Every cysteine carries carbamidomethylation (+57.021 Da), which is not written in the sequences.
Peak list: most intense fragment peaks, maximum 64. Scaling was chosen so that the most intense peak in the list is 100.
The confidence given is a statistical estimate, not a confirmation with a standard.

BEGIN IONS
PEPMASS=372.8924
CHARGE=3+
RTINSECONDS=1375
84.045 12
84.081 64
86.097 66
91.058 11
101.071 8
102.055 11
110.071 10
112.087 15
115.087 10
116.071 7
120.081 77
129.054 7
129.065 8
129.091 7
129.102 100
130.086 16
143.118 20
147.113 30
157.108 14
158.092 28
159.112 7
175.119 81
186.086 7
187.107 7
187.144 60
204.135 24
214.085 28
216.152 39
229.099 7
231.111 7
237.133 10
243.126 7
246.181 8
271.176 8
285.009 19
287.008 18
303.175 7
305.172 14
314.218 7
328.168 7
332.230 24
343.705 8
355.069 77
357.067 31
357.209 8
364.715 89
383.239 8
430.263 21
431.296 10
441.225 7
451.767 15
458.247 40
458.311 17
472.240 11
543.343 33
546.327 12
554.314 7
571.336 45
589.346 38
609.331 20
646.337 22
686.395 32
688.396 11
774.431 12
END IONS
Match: TLKDIDVKGK
Certainty: firm, 99%
PTMs: none; Chemical formula: C49H89N13O16; Monoisotopic mass: 1115.6550 Da; Organism: Bacillus atrophaeus
Interpreted peaks: y1-18 129.102 | imm(L/I) 86.097 | imm(K-17) 84.081 | a2 187.144 | b5 571.336 | y4^2 216.152 | y1 147.113 | y3 332.230 | y2 204.135 | y1-17 130.086 | y8^2 451.767 | y5 546.327 | y7 774.431 | int. KDID 472.240 | y4 431.296 | int. LKD 357.209 | y2-17 187.107 | b5-17 554.314 | y3-18 314.218

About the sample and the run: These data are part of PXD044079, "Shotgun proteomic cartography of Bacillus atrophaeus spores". The specimen is from Bacillus atrophaeus ATCC 9372. Sample details: strain: ATCC 9372; material: spores; extract: SDS-PAGE single band, trypsin digest. Proteins were digested with trypsin. The mass spectrometer used for acquisition was Q Exactive HF.